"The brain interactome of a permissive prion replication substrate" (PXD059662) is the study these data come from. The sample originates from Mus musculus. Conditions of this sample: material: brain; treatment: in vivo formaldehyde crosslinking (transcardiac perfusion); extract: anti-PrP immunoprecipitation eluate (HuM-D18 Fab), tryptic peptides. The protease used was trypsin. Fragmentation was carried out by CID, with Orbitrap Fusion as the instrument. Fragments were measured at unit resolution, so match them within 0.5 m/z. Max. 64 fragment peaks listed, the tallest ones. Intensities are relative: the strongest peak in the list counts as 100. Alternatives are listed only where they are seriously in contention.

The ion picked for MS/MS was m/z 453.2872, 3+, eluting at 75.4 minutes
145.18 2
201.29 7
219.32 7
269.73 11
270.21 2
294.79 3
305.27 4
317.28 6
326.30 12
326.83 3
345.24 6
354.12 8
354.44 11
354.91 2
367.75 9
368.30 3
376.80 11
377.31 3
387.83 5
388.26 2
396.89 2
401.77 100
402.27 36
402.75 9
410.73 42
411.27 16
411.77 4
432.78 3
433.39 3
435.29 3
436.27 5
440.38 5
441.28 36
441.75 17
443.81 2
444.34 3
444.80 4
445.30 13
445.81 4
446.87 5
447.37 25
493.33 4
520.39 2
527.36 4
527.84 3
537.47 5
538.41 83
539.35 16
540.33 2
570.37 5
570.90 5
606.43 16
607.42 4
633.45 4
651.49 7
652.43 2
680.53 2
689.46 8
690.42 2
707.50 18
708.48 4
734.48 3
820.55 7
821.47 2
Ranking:
* (itraq8)-STLTLSK(itraq8)	strong
Modifications: an iTRAQ 8-plex tag on the N-terminus and an iTRAQ 8-plex tag on K7
Precursor error: -3.0 ppm
Matched intensity: 62%
Bonds covered: 4 of 6
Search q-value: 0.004
Observed mass: 1356.840 Da
Termini: one end was not made by the enzyme
Residues whose order the peaks leave open: S1-T2, S6-K7
Ions assigned: 538.41 is y2+ +SK(itraq8); 269.73 is y2++; 651.49 is y3+ +L; 326.30 is y3++; 376.80 is y4++ +T; 493.33 is b2+ +(itraq8)-ST; 606.43 is b3+ +L; 707.50 is b4+ +T; 354.44 is b4++; 820.55 is b5+ +L; 410.73 is b5++; 520.39 is y2-H2O+; 633.45 is y3-H2O+; 367.75 is y4-H2O++; 689.46 is b4-H2O+; 401.77 is b5-H2O++; 445.30 is b6-H2O++; 447.37 is p-H2O+++; 539.35 is y2+ isotope; 607.42 is b3+ isotope; 652.43 is y3+ isotope; 690.42 is b4-H2O+ isotope; 708.48 is b4+ isotope; 821.47 is b5+ isotope